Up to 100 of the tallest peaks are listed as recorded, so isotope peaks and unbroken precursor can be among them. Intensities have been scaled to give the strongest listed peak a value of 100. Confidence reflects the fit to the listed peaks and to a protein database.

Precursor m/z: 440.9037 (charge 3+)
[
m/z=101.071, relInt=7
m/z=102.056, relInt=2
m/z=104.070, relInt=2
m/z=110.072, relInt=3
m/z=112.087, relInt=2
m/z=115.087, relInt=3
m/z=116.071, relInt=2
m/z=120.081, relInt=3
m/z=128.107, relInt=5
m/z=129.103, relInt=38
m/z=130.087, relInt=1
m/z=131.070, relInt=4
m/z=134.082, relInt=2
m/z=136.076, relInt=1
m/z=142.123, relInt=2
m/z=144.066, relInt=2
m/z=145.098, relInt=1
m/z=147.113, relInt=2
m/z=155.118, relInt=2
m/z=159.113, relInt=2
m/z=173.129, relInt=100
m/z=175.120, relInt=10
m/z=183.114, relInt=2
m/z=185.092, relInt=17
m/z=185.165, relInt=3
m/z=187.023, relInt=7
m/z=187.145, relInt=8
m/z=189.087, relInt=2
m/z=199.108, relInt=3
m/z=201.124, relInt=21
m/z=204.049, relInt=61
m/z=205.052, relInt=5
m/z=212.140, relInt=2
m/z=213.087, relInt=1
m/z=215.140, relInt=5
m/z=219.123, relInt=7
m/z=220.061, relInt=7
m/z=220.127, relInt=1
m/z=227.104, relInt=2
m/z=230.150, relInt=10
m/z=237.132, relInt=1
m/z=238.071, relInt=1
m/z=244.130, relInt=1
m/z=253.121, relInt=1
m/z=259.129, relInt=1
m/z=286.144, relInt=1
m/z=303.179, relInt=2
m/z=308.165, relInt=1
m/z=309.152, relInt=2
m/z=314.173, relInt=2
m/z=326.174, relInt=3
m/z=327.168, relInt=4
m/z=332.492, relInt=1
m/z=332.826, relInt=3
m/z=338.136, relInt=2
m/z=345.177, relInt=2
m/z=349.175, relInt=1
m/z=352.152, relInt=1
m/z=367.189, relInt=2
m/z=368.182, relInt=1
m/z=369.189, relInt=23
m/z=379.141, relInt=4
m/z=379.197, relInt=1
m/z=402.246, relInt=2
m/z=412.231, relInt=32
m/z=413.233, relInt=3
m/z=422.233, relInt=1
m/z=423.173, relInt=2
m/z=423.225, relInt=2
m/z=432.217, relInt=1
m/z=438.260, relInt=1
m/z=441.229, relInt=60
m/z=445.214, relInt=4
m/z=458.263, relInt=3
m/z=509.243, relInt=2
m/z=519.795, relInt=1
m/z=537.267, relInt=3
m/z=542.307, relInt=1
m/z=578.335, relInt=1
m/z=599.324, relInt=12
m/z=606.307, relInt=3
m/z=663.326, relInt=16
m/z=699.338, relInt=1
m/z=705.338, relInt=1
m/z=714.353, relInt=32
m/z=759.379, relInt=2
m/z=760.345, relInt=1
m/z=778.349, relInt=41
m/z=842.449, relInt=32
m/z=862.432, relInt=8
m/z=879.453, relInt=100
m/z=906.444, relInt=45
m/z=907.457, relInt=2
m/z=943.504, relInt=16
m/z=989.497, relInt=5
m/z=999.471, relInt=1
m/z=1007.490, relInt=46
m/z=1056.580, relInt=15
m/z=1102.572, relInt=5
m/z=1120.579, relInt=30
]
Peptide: TVITKDGGM[Oxidation]VQR (confident)
Chemical formula: C54H97N17O19S
Calculated monoisotopic mass: 1319.6867 Da
Error: +1.9 ppm
Intensity explained: 47%
Backbone bonds with an ion: 9 of 11
Protein: Protein CLEC16A (CLEC16A, Q2KHT3)
Residues: 714-725
Organism: Homo sapiens
Precursor neutral mass: 1319.689 Da
Order not shown by the fragments: T1-V2, G8-M9
Fragment annotation: 173.129 a_2+, 1007.490 y_9+, 906.444 y_8+, 778.349 y_7+, 842.449 y_8-CH4SO+, 714.353 y_7-CH4SO+, 1120.579 y_10+, 201.124 b_2+, 663.326 y_6+, 1056.580 y_10-CH4SO+, 599.324 y_6-CH4SO+, 175.120 y_1+, 101.071 imm(Q), 989.497 y_9-H2O+, 1102.572 y_10-H2O+, 327.168 int TKD-H2O, 445.214 y_8-NH3++, 458.263 int ITKD, 606.307 y_5+, 303.179 y_2+, 402.246 y_3+, 112.087 imm(R-NH3), 183.114 b_2-H2O+, 345.177 int TKD, 542.307 y_5-CH4SO+, 760.345 y_7-H2O+

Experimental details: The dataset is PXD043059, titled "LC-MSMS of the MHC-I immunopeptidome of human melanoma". The specimen is from Homo sapiens. Tissue or cell lysis in CHAPS buffer, MHC I immunoprecipitation with W6/32 antibody beads, acid elution, C18 stage-tip peptide isolation; nanoLC-MS/MS on Orbitrap (Q Exactive HF / HF-X), positive mode, data-dependent acquisition. Experimental condition: extract: MHC class I immunoprecipitated peptides. Digestion: none; peptides measured without protease treatment.